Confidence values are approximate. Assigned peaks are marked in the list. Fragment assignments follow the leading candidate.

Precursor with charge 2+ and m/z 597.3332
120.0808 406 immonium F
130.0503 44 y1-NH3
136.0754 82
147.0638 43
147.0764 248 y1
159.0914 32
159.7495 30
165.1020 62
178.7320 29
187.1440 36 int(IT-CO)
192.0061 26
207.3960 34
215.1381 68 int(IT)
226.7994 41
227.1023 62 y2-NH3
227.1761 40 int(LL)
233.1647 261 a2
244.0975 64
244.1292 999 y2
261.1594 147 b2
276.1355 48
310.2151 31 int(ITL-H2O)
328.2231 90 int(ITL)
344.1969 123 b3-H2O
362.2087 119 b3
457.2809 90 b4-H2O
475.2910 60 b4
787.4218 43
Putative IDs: {"FITLLFSQPQ": "99%"}
PTMs: none
Chemical formula: C58H88N12O15
Error: +2.2 ppm
Cleavages seen: 5 of 9
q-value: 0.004
Observed mass: 1192.652 Da
Peptide ends: one end was not made by the enzyme

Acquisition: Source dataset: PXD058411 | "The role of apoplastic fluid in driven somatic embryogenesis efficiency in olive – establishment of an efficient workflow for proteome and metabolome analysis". In terms of species, the sample is from Olea europaea subsp. europaea. Recorded for this sample: strain: cultivar Galega vulgar, embryogenic line; material: conditioned culture medium (secretome). Enzymatic digestion was performed using trypsin. The instrument in this experiment was Orbitrap Exploris 240.